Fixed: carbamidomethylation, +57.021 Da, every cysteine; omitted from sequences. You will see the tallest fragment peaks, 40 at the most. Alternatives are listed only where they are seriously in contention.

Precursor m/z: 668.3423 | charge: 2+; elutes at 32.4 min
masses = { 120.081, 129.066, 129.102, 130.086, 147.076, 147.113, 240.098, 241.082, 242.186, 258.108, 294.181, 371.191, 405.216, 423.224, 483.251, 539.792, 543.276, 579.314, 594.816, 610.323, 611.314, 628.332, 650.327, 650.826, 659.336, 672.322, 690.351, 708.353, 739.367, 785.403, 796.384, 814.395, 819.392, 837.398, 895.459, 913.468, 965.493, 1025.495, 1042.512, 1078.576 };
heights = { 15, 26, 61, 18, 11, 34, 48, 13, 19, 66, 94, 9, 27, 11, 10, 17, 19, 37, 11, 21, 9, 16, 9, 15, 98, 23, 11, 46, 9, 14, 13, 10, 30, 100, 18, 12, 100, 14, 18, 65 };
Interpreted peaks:
mz,ion
147.113,y1
294.181,y2
423.224,y3
579.314,y5
708.353,y6
837.398,y7
965.493,y8
483.251,y8^2+
1078.576,y9
539.792,y9^2+
258.108,b2
371.191,b3
628.332,b5
814.395,b7
913.468,b8
1042.512,b9
129.102,y1-H2O
130.086,y1-NH3
405.216,y3-H2O
690.351,y6-H2O
819.392,y7-H2O
594.816,y10-H2O^2+
240.098,b2-H2O
241.082,b2-NH3
610.323,b5-H2O
739.367,b6-H2O
796.384,b7-H2O
895.459,b8-H2O
659.336,precursor-H2O^2+
242.186,LK internal
120.081,immonium F
Sequence: EQLKEEGVEFK
Certainty: 99%
Modified residues: none
Calculated monoisotopic mass: 1334.6718 Da
Explained intensity: 88%
Cleavages seen: 9 of 10
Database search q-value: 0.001
Source protein: Dihydrolipoyl dehydrogenase, mitochondrial (Dld, Q6P6R2)
Location: 407-417
Organism: Rattus norvegicus
Neutral mass: 1334.670 Da
Peptide ends: one end was not made by the enzyme
Residues whose order the peaks leave open: E1-Q2

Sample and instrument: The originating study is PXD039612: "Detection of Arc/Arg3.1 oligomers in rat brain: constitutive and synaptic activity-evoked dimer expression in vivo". The material is from Rattus norvegicus. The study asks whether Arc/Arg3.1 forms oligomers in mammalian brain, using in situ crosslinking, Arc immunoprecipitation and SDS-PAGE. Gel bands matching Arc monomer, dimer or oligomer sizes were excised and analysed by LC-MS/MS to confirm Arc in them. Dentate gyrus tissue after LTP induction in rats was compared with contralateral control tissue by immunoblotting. enzyme=trypsin. The spectra come from Orbitrap Exploris 480, and fragmentation was by HCD.